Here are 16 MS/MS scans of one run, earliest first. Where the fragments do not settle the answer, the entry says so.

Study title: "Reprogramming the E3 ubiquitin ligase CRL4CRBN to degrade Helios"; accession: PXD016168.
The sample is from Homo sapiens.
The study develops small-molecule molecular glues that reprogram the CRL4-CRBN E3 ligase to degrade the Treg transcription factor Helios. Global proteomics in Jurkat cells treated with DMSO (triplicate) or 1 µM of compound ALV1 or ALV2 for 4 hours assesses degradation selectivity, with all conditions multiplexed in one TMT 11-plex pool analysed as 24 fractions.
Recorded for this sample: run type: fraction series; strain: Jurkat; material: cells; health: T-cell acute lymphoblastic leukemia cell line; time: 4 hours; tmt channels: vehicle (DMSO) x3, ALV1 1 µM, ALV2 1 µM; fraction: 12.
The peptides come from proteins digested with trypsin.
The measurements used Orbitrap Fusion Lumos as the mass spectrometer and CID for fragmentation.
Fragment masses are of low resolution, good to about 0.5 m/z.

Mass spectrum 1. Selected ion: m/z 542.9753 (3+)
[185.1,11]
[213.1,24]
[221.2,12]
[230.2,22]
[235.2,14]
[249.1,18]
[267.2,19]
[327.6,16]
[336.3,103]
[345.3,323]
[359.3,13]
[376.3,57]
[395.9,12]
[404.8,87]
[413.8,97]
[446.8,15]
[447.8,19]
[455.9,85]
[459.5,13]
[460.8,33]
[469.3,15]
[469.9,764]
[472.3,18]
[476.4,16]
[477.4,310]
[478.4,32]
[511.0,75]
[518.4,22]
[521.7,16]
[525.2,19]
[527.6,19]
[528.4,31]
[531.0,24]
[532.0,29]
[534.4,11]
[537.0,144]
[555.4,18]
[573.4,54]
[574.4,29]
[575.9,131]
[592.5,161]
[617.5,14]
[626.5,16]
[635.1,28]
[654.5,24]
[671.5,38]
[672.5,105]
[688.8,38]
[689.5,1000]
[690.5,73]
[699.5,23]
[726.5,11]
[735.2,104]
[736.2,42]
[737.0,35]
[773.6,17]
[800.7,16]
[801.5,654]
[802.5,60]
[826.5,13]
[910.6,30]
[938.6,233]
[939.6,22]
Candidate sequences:
- [TMT6plex]-EITVEHPDTK[TMT6plex] 99%
Formula: C66[13C]8H121N15[15N]2O23
Monoisotopic mass: 1625.9030 Da
Mass error: +0.6 ppm
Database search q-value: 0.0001
Protein match: Kinesin-like protein KIF14 (KIF14, Q15058)
Order not shown by the fragments: I2-T3
Assignments: y4^2 345.3 | y1 376.3 | y5-H2O^2 404.8 | y5^2 413.8 | b6-H2O^2 460.8 | b6^2 469.9 | y2 477.4 | b7^2 518.4 | p-H2O^3 537.0 | b3 573.4 | b8^2 575.9 | y3 592.5 | y9^2 635.1 | b4-H2O 654.5 | y4-H2O 671.5 | b4 672.5 | y4 689.5 | y4 13C 690.5 | b5 801.5 | b5 13C 802.5 | b6 938.6 | b6 13C 939.6

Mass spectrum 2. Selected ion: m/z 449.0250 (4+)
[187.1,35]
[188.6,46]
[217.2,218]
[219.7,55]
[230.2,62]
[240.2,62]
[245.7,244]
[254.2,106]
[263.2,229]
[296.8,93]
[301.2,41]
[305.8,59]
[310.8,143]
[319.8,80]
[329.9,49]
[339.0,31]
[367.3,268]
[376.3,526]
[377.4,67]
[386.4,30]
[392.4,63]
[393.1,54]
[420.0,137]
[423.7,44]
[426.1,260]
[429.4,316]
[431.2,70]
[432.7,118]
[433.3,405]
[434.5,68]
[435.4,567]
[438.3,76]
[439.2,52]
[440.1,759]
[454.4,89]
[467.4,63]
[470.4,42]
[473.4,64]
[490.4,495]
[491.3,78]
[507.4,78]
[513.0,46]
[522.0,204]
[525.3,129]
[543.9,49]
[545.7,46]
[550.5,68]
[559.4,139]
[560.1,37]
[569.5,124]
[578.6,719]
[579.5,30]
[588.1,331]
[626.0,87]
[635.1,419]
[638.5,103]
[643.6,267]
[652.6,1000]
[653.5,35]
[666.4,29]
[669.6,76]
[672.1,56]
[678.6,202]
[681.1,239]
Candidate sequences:
- [TMT6plex]-HASLIRPLGEGGK[TMT6plex] 99%
Formula: C74[13C]8H139N21[15N]2O21
Monoisotopic mass: 1792.0725 Da
Mass error: -0.9 ppm
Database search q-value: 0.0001
Protein match: Conserved oligomeric Golgi complex subunit 5 (COG5, Q9UP83)
Order not shown by the fragments: R6-L8
Assignments: y2^2 217.2 | y3^2 245.7 | b3^2 263.2 | b1 367.3 | y1 376.3 | y1 13C 377.4 | y2 433.3 | y2 13C 434.5 | b2 438.3 | b6^2 or b11^3 454.4 | y3 490.4 | y3 13C 491.3 | b3-H2O 507.4 | y8^2 522.0 | b3 525.3 | b8^2 559.4 | y9-H2O^2 569.5 | y9^2 578.6 | b9^2 588.1 | y10-H2O^2 626.0 | y10^2 635.1 | b4 638.5 | b10-H2O^2 643.6 | b10^2 652.6 | y11^2 678.6 | b11^2 681.1

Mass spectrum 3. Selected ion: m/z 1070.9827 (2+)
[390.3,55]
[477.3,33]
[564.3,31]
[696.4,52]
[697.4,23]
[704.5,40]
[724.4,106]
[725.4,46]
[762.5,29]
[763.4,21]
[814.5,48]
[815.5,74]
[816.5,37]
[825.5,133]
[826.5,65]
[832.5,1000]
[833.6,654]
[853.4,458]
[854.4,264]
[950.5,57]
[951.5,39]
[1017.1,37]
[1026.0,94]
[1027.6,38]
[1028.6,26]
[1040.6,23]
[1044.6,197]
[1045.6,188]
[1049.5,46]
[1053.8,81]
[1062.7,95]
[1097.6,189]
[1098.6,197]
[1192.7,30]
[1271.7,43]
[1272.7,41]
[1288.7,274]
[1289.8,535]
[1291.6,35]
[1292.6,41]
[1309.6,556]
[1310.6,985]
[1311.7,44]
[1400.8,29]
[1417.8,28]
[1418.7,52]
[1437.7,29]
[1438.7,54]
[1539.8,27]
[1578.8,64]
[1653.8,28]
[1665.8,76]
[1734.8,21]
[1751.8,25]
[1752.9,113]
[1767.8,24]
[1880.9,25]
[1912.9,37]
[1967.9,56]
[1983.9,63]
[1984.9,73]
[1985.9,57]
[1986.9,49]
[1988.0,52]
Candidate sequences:
- [TMT6plex]-C[Carbamidomethyl]SSC[Carbamidomethyl]EPFPDGATNNLSR 99%
Formula: C84[13C]4H138N25[15N]O32S2
Monoisotopic mass: 2139.9516 Da
Mass error: -0.4 ppm
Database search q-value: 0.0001
Protein match: B-cell lymphoma/leukemia 10 (BCL10, O95999)
Order not shown by the fragments: P8-D9, G10-A11, T12-R17
Assignments: b1 390.3 | b2 477.3 | b3 564.3 | a4 696.4 | y6 704.5 | b4 724.4 | b4 13C 725.4 | y8-H2O 814.5 | y8-NH3 815.5 | y8-NH3 13C 816.5 | a5 825.5 | y8 832.5 | y8 13C 833.6 | b5 853.4 | b5 13C 854.4 | b6 950.5 | b6 13C 951.5 | y10-NH3 1027.6 | y10-NH3 13C 1028.6 | y10 1044.6 | b7 1097.6 | y12-NH3 1271.7 | y12-NH3 13C 1272.7 | y12 1288.7 | b9-H2O 1291.6 | b9-NH3 1292.6 | b9 1309.6 | y13-NH3 1400.8 | y13 1417.8 | b11 1437.7 | y16-NH3 1734.8 | y16 1751.8

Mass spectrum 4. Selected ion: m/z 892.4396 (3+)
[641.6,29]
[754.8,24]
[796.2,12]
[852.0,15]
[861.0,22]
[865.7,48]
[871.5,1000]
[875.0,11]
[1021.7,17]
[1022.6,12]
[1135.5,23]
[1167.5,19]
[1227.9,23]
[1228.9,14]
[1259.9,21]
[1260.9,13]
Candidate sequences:
- [TMT6plex]-IYQEEEM[Oxidation]PESGAGSEFNRK[TMT6plex] 60%
Assignments: y10^2 641.6 | y12^2 754.8

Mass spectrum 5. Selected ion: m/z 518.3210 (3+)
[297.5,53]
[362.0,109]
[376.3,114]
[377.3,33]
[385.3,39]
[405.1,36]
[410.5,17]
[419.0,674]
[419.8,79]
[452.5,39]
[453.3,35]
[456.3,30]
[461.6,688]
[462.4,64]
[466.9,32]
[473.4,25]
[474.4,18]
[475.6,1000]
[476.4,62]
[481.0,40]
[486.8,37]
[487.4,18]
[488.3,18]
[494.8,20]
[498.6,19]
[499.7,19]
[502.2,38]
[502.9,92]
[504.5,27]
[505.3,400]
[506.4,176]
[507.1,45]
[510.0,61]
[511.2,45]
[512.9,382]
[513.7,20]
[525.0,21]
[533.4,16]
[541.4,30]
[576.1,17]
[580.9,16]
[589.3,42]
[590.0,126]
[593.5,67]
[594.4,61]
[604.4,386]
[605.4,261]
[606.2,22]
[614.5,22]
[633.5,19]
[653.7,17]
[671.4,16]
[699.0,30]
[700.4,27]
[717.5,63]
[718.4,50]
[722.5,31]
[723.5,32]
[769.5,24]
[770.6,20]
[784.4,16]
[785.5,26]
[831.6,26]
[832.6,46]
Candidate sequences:
- [TMT6plex]-IIHENIVEK[TMT6plex] 99%
Formula: C65[13C]8H123N15[15N]2O19
Monoisotopic mass: 1551.9390 Da
Mass error: +1.4 ppm
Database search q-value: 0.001
Protein match: Centromere protein N (CENPN, Q96H22)
Order not shown by the fragments: I1-I2
Assignments: b4^2 362.0 | y1 376.3 | y1 13C 377.3 | b5^2 419.0 | b2 456.3 | b6^2 475.6 | y2 505.3 | y2 13C 506.4 | b3 593.5 | y3 604.4 | y4 717.5 | b4 722.5 | y5 831.6

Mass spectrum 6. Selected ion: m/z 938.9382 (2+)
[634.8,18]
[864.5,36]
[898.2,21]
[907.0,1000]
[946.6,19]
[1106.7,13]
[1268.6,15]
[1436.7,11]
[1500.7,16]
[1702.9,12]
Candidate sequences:
- [TMT6plex]-FSC[Carbamidomethyl]M[Oxidation]C[Carbamidomethyl]PQGYQVVR 90%
Formula: C77[13C]4H126N21[15N]O23S3
Monoisotopic mass: 1875.8633 Da
Mass error: -0.8 ppm
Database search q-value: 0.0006
Protein match: EGF-containing fibulin-like extracellular matrix protein 1 (EFEMP1, Q12805)
Order not shown by the fragments: S2-C5, P6-V12
Assignments: y8 946.6 | y12 1500.7 | b12 1702.9

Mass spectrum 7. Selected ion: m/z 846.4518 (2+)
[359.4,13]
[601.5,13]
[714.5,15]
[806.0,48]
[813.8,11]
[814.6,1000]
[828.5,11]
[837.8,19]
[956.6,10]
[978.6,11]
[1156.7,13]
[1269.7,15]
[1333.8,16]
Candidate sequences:
- [TMT6plex]-EAGNINQSLM[Oxidation]TLR 90%
Formula: C67[13C]4H123N20[15N]O24S
Monoisotopic mass: 1690.8875 Da
Mass error: +0.9 ppm
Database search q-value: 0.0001
Protein match: Kinesin-like protein KIF23 (KIF23, Q02241)
Order not shown by the fragments: A2-N4, S8-L9, M10-R13
Assignments: b1 359.4 | b4 601.5 | b5 714.5 | b6 828.5 | b7 956.6 | b9 1156.7

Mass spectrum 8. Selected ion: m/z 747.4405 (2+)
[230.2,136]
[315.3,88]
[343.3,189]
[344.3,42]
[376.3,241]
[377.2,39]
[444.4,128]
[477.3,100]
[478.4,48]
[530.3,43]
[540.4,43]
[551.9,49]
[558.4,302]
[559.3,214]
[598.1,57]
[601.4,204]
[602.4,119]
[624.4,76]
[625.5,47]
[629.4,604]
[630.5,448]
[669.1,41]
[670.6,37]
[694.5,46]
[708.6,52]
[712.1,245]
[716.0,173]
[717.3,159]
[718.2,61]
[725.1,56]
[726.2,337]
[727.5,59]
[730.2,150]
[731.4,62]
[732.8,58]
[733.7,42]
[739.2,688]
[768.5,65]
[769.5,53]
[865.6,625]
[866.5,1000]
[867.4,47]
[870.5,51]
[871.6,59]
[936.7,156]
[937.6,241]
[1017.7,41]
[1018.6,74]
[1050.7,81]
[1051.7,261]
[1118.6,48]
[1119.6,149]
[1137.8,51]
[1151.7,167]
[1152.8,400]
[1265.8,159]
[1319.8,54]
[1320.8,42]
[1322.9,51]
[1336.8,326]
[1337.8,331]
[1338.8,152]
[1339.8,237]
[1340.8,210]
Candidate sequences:
- [TMT6plex]-LTNAPGSFTK[TMT6plex] 99%
Formula: C62[13C]8H114N14[15N]2O19
Monoisotopic mass: 1492.8655 Da
Mass error: +0.6 ppm
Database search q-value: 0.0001
Protein match: Breast cancer type 1 susceptibility protein (BRCA1, P38398)
Order not shown by the fragments: G6-S7
Assignments: a1 315.3 | b1 343.3 | y1 376.3 | y1 13C 377.2 | b2 444.4 | y2 477.3 | a3 530.3 | b3-H2O 540.4 | b3 558.4 | a4 601.4 | y3 624.4 | b4 629.4 | y4-NH3 694.5 | b5-H2O 708.6 | y5 768.5 | y6 865.6 | b7 870.5 | y7 936.7 | b8 1017.7 | y8 1050.7 | b9 1118.6 | y9 1151.7

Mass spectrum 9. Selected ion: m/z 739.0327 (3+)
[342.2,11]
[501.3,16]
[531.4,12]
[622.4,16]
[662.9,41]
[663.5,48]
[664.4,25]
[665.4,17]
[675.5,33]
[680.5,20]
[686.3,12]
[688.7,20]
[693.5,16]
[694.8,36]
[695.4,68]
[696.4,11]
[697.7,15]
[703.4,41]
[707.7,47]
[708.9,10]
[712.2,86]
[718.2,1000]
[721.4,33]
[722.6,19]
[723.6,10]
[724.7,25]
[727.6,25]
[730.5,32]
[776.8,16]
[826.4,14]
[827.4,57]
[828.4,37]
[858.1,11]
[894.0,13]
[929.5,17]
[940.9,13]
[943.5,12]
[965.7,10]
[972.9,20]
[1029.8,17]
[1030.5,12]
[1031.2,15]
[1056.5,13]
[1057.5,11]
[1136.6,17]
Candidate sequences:
- [TMT6plex]-RLPTPSMM[Oxidation]NDYYAASPR 50%
- [TMT6plex]-RLPTPSM[Oxidation]MNDYYAASPR 40%
Protein match: Zinc finger protein 638 (ZNF638, Q14966)
Assignments (top candidate): b10^2 694.8 | y7 827.4 | y7 13C 828.4

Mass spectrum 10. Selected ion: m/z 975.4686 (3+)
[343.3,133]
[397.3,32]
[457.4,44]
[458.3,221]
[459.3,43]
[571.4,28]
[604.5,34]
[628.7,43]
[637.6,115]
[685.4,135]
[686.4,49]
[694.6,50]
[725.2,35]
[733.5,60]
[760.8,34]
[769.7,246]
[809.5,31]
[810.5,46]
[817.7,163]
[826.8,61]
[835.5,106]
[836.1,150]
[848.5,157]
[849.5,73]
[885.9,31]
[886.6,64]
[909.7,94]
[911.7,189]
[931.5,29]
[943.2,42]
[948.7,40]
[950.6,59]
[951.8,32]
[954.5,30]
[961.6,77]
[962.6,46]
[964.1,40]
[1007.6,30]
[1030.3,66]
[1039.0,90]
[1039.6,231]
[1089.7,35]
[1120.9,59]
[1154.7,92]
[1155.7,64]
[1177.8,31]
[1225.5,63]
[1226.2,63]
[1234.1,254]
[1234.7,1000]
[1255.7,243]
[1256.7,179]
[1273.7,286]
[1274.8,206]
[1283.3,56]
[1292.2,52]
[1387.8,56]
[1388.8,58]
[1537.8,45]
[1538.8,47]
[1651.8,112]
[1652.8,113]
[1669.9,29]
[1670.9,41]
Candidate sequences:
- [TMT6plex]-GAVFEGC[Carbamidomethyl]GM[Oxidation]TPNANPSQIYNIDPAR 99%
Formula: C122[13C]4H195N34[15N]O41S2
Monoisotopic mass: 2923.3796 Da
Mass error: +1.5 ppm
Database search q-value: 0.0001
Protein match: Serine--tRNA ligase, mitochondrial (SARS2, Q9NP81)
Order not shown by the fragments: G1-V3, G6-C7, P11-A13, P15-S16, P23-R25
Assignments: y3 343.3 | b3 457.4 | y4 458.3 | y4 13C 459.3 | y5 571.4 | b4 604.5 | y11^2 637.6 | y6 685.4 | y6 13C 686.4 | y12^2 694.6 | b5 733.5 | b13^2 769.7 | b14-H2O^2 817.7 | y15^2 835.5 | y7 848.5 | y7 13C 849.5 | b16-H2O^2 909.7 | b7 950.6 | b7 13C 951.8 | y8 961.6 | y8 13C 962.6 | b8 1007.6 | b18^2 1039.0 | y9 1089.7 | b9 1154.7 | b9 13C 1155.7 | b20^2 1177.8 | b21^2 1234.1 | b10 1255.7 | y11 1273.7 | y11 13C 1274.8 | y12 1387.8 | y12 13C 1388.8 | b13 1537.8 | b13 13C 1538.8 | b14 1651.8 | b14 13C 1652.8 | y15 1669.9

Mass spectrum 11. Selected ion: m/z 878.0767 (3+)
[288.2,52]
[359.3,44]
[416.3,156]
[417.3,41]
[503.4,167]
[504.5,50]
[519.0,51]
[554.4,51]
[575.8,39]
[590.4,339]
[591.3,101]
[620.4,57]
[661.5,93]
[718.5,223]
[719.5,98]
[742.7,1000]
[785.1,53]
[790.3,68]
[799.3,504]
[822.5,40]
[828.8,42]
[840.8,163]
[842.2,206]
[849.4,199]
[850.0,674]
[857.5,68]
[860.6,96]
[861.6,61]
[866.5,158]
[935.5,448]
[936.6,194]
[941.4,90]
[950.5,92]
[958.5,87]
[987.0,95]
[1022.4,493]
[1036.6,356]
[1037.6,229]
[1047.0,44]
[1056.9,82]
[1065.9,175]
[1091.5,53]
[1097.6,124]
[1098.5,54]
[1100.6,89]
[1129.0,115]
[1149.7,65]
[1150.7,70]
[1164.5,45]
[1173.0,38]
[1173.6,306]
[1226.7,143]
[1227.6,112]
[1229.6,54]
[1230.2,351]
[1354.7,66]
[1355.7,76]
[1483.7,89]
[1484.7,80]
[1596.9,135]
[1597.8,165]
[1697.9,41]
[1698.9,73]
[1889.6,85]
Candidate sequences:
- [TMT6plex]-GEGFSDQFEQEITGC[Carbamidomethyl]GASSGALR 99%
Formula: C107[13C]4H171N30[15N]O41S
Monoisotopic mass: 2631.2074 Da
Mass error: +0.3 ppm
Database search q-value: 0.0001
Protein match: DENN domain-containing protein 1C (DENND1C, Q8IV53)
Order not shown by the fragments: G1-F4, S5-D6, G14-C15, S19-G20
Assignments: y2 288.2 | y3 359.3 | y4 or b2 416.3 | y5 503.4 | y5 13C 504.5 | y11^2 519.0 | y6 590.4 | y6 13C 591.3 | b4 620.4 | y7 661.5 | y8 718.5 | y8 13C 719.5 | b11^2 742.7 | b12^2 799.3 | b6 822.5 | y16^2 842.2 | b13^2 849.4 | y9-H2O 860.6 | y9-H2O 13C 861.6 | y10 935.5 | y10 13C 936.6 | b7 950.5 | b17^2 1022.4 | y11 1036.6 | y11 13C 1037.6 | b18^2 1065.9 | b8 1097.6 | b8 13C 1098.5 | y12 1149.7 | b9 1226.7 | b9 13C 1227.6 | b22^2 1229.6 | b10 1354.7 | b11 1483.7 | b11 13C 1484.7 | b12 1596.9 | b12 13C 1597.8 | b13 1697.9

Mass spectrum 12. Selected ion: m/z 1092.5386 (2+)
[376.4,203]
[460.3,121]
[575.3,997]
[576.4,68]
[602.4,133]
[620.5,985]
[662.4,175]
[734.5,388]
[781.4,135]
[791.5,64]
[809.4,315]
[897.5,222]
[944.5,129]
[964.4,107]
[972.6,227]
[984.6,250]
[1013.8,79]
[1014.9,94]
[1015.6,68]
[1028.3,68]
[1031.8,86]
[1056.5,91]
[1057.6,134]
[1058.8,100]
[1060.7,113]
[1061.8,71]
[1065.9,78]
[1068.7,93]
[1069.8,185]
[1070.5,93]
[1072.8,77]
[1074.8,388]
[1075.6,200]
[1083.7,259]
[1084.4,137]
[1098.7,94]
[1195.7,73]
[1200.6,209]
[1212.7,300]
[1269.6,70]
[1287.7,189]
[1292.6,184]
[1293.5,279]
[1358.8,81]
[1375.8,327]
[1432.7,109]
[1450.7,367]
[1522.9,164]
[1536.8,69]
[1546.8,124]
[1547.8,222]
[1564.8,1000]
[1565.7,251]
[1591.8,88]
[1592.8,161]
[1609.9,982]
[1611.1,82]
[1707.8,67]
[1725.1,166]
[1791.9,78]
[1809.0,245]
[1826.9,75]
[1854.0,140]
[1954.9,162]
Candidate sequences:
- [TMT6plex]-TEDSFYNNSYNPFK[TMT6plex] 99%
Formula: C94[13C]8H144N20[15N]2O31
Monoisotopic mass: 2183.0577 Da
Mass error: +2.3 ppm
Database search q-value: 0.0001
Protein match: EH domain-binding protein 1 (EHBP1, Q8NDI1)
Order not shown by the fragments: P12-F13
Assignments: y1 376.4 | b2 460.3 | b3 575.3 | b3 13C 576.4 | y3 620.5 | b4 662.4 | y4 734.5 | a5 781.4 | b5-H2O 791.5 | b5 809.4 | y5 897.5 | a6 944.5 | b6 972.6 | y6 984.6 | p-H2O^2 1083.7 | y7 1098.7 | y8-NH3 1195.7 | b8 1200.6 | y8 1212.7 | b9-H2O 1269.6 | b9 1287.7 | y9-NH3 1358.8 | y9 1375.8 | b10-H2O 1432.7 | b10 1450.7 | y10 1522.9 | a11 1536.8 | b11-H2O 1546.8 | b11-NH3 1547.8 | b11 1564.8 | b11 13C 1565.7 | y11-H2O 1591.8 | y11-NH3 1592.8 | y11 1609.9 | y12-NH3 1707.8 | y12 1725.1 | b13-NH3 1791.9 | b13 1809.0 | y13 1854.0

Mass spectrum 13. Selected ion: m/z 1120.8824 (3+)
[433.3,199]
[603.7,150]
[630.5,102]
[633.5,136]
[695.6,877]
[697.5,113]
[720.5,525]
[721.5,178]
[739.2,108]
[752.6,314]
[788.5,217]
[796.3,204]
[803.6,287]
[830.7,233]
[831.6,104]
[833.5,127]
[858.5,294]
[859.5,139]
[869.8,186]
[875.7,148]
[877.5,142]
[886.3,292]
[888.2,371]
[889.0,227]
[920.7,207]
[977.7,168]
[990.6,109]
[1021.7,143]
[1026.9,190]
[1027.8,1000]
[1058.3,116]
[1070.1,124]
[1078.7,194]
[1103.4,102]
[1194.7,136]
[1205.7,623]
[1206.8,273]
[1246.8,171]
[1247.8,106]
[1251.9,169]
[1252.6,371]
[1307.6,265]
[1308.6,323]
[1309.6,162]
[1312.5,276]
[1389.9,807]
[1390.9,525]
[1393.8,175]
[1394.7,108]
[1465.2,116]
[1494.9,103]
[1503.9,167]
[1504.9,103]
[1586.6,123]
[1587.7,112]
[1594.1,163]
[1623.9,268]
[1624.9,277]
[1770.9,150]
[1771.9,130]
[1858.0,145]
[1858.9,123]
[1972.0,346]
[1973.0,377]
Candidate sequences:
- [TMT6plex]-LWTSASDQQM[Oxidation]TEFSNPSPSTSISAEGK[TMT6plex] 99%
Formula: C138[13C]8H228N34[15N]2O52S
Monoisotopic mass: 3359.6233 Da
Mass error: +0.6 ppm
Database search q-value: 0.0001
Protein match: Nucleoporin NDC1 (NDC1, Q9BTX1)
Order not shown by the fragments: L1-T3, S4-A5, P16-S17, P18-S19, T20-S21, A24-E25, G26-K27
Assignments: y2 433.3 | y10^2 603.7 | b3 630.5 | y4 633.5 | y12^2 695.6 | b10^2 697.5 | y5 720.5 | y5 13C 721.5 | y13^2 752.6 | b5 788.5 | y14^2 796.3 | y6 833.5 | y15^2 869.8 | b6 875.7 | b13^2 886.3 | y7 or b14-H2O^2 920.7 | b15-H2O^2 977.7 | b7 990.6 | y8 1021.7 | y18^2 1058.3 | b17^2 1078.7 | y10 1205.7 | y10 13C 1206.8 | b9 1246.8 | b9 13C 1247.8 | y12 1389.9 | y12 13C 1390.9 | b10 1393.8 | b10 13C 1394.7 | b11 1494.9 | y13 1503.9 | y13 13C 1504.9 | b12 1623.9 | b12 13C 1624.9 | b13 1770.9 | b13 13C 1771.9 | b14 1858.0 | b14 13C 1858.9 | b15 1972.0 | b15 13C 1973.0

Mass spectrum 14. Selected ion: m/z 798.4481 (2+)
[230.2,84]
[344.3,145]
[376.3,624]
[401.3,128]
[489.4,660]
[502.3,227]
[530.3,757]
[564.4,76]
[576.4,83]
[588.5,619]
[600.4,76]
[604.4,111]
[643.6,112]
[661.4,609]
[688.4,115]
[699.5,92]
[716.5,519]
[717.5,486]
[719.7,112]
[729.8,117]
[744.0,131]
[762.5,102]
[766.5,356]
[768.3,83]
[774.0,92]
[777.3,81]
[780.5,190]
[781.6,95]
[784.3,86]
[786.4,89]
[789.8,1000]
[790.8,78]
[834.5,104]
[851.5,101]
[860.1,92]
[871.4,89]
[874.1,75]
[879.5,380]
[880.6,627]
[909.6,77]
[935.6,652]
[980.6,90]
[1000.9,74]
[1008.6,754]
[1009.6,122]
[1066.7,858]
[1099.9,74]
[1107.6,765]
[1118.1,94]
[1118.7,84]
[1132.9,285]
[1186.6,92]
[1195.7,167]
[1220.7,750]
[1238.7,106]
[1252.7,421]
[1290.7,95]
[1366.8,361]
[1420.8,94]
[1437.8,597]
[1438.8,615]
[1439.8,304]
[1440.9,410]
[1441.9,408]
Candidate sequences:
- [TMT6plex]-NGEWYEVLK[TMT6plex] 99%
Formula: C69[13C]8H116N14[15N]2O20
Monoisotopic mass: 1594.8761 Da
Mass error: +3.5 ppm
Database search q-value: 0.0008
Protein match: HEAT repeat-containing protein 1 (HEATR1, Q9H583)
Order not shown by the fragments: none
Assignments: b1 344.3 | y1 376.3 | b2 401.3 | y2 489.4 | a3 502.3 | b3 530.3 | y3 588.5 | a4 688.4 | y4-H2O 699.5 | b4 716.5 | y4 717.5 | p-H2O^2 789.8 | a5 851.5 | b5 879.5 | y5 880.6 | a6 980.6 | b6 1008.6 | b6 13C 1009.6 | y6 1066.7 | b7 1107.6 | y7 1195.7 | b8 1220.7 | y8 1252.7

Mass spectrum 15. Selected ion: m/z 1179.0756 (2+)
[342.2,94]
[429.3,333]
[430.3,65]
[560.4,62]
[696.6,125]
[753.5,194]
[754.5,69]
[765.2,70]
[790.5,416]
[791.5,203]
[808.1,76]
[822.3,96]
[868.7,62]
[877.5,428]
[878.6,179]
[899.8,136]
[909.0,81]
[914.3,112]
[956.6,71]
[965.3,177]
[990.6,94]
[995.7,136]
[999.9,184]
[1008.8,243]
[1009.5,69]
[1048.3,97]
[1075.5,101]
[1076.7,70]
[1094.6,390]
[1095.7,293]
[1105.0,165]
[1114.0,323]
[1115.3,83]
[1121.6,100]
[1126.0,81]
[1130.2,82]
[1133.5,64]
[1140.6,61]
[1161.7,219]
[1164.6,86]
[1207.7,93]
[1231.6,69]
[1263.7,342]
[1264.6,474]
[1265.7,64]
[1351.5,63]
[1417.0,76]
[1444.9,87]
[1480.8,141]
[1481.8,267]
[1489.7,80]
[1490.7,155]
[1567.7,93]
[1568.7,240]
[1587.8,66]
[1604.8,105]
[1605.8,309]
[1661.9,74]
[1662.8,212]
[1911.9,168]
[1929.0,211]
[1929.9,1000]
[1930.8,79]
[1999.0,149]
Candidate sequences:
- [TMT6plex]-AGMATESPSDSPEDGPGLSPLL 90%
Formula: C97[13C]4H162N23[15N]O38S
Monoisotopic mass: 2356.1307 Da
Mass error: +2.5 ppm
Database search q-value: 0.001
Protein match: Mitochondrial tRNA-specific 2-thiouridylase 1 (TRMU, O75648)
Order not shown by the fragments: A1-A4, T5-E6, P8-S11, P12-E13, P16-L18, P20-L22
Assignments: y3 342.2 | y4 429.3 | y4 13C 430.3 | b4 560.4 | y7 696.6 | y8 753.5 | y8 13C 754.5 | b6 790.5 | b6 13C 791.5 | y9 868.7 | b7 877.5 | b7 13C 878.6 | b8-H2O 956.6 | y11 1094.6 | y11 13C 1095.7 | b11 1263.7 | y15 1480.8 | b13 1489.7 | y16 1567.7 | b14-NH3 1587.8 | b14 1604.8 | b15 1661.9 | b18 1929.0

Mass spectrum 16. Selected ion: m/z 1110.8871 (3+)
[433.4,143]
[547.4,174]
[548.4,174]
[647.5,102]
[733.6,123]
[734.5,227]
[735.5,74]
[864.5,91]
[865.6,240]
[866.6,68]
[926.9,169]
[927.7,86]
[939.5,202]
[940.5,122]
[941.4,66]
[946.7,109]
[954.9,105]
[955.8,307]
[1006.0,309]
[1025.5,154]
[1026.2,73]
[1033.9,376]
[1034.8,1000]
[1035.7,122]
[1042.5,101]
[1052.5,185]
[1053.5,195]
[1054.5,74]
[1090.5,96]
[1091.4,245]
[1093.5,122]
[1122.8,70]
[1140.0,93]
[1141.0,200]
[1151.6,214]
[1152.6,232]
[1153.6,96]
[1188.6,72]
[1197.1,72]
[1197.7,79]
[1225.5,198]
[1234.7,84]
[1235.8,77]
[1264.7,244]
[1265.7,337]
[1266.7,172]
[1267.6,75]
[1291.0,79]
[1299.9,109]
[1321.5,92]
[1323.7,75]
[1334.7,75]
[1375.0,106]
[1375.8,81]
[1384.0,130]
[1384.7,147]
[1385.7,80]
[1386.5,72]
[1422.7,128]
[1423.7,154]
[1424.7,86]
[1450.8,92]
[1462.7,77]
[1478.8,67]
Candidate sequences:
- [Acetyl]-M[Oxidation]DEEYDVIVLGTGLTEC[Carbamidomethyl]ILSGIMSVNGK[TMT6plex] 90%
Formula: C140[13C]4H237N32[15N]O50S3
Monoisotopic mass: 3329.6284 Da
Mass error: +3.3 ppm
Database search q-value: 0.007
Protein match: Rab GDP dissociation inhibitor alpha (GDI1, P31150)
Order not shown by the fragments: M1-I8, G11-T12, G13-I18, L19-S20, G21-I22, S24-V25, G27-K28
Assignments: y2 433.4 | y3 547.4 | y5 733.6 | y6 864.5 | y16^2 954.9 | a8 1025.5 | y18^2 1033.9 | y8 1034.8 | y8 13C 1035.7 | b8 1053.5 | b8 13C 1054.5 | y19^2 1090.5 | y20^2 or b20-H2O^2 1140.0 | b9 1152.6 | b9 13C 1153.6 | y10 1234.7 | y10 13C 1235.8 | b10 1265.7 | b10 13C 1266.7 | b23^2 1299.9 | b12 1423.7 | b12 13C 1424.7 | b13-H2O 1462.7